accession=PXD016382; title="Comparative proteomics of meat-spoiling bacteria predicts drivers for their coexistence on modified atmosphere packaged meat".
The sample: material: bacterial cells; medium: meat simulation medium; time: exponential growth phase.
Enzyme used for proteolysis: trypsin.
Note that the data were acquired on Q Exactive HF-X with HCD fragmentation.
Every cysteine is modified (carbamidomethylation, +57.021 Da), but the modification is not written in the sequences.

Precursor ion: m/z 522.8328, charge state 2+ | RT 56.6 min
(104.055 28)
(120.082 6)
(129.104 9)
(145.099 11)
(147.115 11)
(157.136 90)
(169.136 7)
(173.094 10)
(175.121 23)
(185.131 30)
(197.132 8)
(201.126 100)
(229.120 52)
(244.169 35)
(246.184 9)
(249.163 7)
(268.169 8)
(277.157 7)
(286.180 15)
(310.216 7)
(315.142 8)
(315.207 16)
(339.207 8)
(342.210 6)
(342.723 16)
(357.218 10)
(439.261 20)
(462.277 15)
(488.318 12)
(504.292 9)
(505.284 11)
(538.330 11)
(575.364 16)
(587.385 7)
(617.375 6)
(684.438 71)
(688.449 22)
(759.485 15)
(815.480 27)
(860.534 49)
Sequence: AITALLFAPK (prob. 99%)
Modifications: none
Formula: C51H85N11O12
Monoisotopic mass: 1043.6379 Da
Error: +12.6 ppm
Share of listed intensity explained: 46%
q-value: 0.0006
Cleavage: one end was not made by the enzyme
What each peak is: 120.082 (imm(F)), 129.104 (y1-18), 145.099 (TA-28 internal), 147.115 (y1), 157.136 (a2), 173.094 (TA internal), 185.131 (b2), 244.169 (y2), 268.169 (b3-18), 286.180 (b3), 315.207 (y3), 339.207 (b4-18), 357.218 (b4), 462.277 (y4), 575.364 (y5), 688.449 (y6), 759.485 (y7), 860.534 (y8)